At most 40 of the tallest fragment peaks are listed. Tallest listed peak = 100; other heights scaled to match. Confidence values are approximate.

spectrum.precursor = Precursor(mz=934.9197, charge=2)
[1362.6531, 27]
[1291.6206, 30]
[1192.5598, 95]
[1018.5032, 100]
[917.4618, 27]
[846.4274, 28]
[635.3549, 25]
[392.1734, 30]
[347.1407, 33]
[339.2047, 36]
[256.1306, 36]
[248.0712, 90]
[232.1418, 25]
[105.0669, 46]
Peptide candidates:
#1 SC[Carbamidomethyl]VC[Carbamidomethyl]AVGW[Dioxidation]AGNGILC[Carbamidomethyl]GR (90%)
Molecular formula: C75H121N25O25S3
Calculated monoisotopic mass: 1867.8128 Da
Share of listed intensity explained: 61%
Stretches of unproven order: S1-C2, G7-W8, G10-L14, G16-R17
Marked peaks: 1192.5598 (y11) | 248.0712 (b2) | 347.1407 (b3) | 392.1734 (y3) | 1291.6206 (y12) | 846.4274 (y8) | 1362.6531 (y13) | 917.4618 (y9) | 232.1418 (y2)

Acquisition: This sample is of Homo sapiens origin. Experimental condition: material: articular cartilage; extract: middle zone. The digestion used trypsin. Instrument: Q Exactive.